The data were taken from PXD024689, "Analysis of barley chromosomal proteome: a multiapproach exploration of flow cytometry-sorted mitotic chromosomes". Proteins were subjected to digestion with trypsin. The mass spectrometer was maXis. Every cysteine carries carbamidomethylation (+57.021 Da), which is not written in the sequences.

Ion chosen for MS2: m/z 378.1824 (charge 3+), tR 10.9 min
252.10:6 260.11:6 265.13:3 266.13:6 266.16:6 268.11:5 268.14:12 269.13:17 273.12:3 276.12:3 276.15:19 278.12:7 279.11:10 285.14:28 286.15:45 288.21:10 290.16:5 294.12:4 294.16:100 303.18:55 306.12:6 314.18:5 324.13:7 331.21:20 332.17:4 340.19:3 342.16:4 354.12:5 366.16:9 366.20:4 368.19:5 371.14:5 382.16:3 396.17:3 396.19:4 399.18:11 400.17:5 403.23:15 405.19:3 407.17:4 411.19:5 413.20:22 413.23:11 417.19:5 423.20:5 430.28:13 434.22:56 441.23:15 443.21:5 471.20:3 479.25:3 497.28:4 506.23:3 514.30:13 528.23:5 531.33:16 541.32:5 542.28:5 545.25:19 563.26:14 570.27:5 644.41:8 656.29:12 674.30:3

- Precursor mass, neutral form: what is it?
  Mass (neutral) 1131.525 Da, computed as (m/z − 1.00728) × 3.

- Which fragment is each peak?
  266.16 a3; 276.15 b3-H2O; 286.15 y2-NH3; 294.16 b3; 303.18 y2; 413.23 a4; 417.19 y3-NH3; 434.22 y3; 441.23 b4; 542.28 a5; 545.25 y4-H2O; 563.26 y4; 570.27 b5; 674.30 y5-H2O

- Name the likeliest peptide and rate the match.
  - GHVFEEMQR | 99%

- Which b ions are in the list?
  b3, b4 and b5.

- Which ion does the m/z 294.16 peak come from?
  Ion: b3. m/z: 294.16. Corresponds to the first 3 residues (GHV), charge 1+.

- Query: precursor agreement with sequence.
  The calculated value is m/z 378.1783, and the resulting error is +10.8 ppm.

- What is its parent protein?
  Uncharacterized protein (LOC123408103, A0A287XP46), residues 753 to 761; it is shared, with other genes numbering 6.